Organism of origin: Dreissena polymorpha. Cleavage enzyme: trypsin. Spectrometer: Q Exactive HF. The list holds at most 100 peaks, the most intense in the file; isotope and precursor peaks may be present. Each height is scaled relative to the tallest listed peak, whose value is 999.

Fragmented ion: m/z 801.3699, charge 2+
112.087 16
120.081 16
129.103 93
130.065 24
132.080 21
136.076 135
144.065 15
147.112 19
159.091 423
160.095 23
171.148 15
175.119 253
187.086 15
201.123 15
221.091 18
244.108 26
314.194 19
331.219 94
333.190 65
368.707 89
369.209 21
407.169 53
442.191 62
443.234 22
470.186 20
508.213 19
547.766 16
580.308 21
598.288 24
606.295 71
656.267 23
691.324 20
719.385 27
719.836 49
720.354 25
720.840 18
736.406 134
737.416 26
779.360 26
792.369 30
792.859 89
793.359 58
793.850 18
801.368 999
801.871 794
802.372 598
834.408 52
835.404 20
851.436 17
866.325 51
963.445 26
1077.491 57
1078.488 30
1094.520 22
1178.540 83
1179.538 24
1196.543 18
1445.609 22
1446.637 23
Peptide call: YGWTNEDIYERR [high]
Modifications: none
Calculated mass: 1600.7270 Da
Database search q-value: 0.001
From protein: C-type lectin domain-containing protein (DPMN_099167, A0A9D4R663)
Marked peaks: {"112.09": "imm R-NH3", "136.08": "imm Y", "159.09": "imm W", "160.10": "imm W iso1", "175.12": "y1", "221.09": "b2", "244.11": "GW internal", "314.19": "y2-NH3", "331.22": "y2", "407.17": "b3", "443.23": "y3-NH3", "508.21": "b4", "547.77": "y8^2", "598.29": "y9^2", "606.30": "y4-NH3", "691.32": "y10^2", "719.39": "y5-NH3", "719.84": "y11^2", "736.41": "y5", "737.42": "y5 iso1", "792.37": "precursor-H2O^2", "792.86": "precursor-NH3^2", "793.36": "precursor-NH3^2 iso1", "801.37": "precursor^2", "801.87": "precursor^2 iso1", "802.37": "precursor^2 iso2", "834.41": "y6-NH3", "835.40": "y6-NH3 iso1", "851.44": "y6", "866.33": "b7", "963.45": "y7-NH3", "1077.49": "y8-NH3", "1078.49": "y8-NH3 iso1", "1094.52": "y8", "1178.54": "y9-NH3", "1179.54": "y9-NH3 iso1"}